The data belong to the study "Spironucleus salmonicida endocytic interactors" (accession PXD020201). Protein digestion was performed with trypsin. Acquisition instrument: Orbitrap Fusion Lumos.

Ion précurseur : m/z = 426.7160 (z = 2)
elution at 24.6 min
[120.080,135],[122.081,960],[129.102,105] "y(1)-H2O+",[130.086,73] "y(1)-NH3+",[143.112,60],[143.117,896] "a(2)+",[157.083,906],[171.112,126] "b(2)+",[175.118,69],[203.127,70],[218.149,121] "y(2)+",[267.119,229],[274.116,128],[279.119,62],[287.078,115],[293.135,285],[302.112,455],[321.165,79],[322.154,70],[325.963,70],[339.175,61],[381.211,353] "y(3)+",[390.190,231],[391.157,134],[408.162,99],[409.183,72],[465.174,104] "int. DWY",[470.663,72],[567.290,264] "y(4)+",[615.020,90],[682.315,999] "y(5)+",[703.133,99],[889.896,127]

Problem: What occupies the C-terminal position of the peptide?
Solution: That is lysine (K).

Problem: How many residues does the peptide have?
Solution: The peptide has 7 residues.

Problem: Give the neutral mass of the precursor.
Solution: 851.417 Da, the result of (m/z minus 1.00728) times 2.

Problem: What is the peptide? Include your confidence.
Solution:
- GLDWYAK | 0.95

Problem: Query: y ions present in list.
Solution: y2, y3, y4 and y5.